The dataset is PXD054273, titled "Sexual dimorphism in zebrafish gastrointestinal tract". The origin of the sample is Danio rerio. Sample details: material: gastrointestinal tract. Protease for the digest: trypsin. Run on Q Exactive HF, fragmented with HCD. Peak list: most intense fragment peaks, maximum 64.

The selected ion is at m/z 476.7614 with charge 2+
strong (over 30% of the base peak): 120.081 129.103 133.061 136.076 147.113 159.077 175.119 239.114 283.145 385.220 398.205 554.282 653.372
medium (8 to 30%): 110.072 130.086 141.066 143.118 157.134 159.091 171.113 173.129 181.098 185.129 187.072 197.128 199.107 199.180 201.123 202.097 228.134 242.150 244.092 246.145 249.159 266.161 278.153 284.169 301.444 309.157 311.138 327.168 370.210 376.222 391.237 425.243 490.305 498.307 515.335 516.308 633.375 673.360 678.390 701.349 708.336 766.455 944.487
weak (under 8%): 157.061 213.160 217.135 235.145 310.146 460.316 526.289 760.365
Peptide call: ADIYVIMK, 99%
Elemental formula: C44H73N9O12S
Theoretical neutral mass: 951.5099 Da
Precursor error: -1.8 ppm
Matched intensity: 27%
Backbone bonds with an ion: 6 of 7
Precursor neutral mass: 951.508 Da
Order taken from the database: A1-D2
Assignments:
  129.10 y1-H2O
  130.09 y1-NH3
  136.08 Y immonium
  147.11 y1
  159.08 a2
  187.07 b2
  278.15 y2
  376.22 int. IYV
  391.24 y3
  490.31 y4
  653.37 y5
  766.46 y6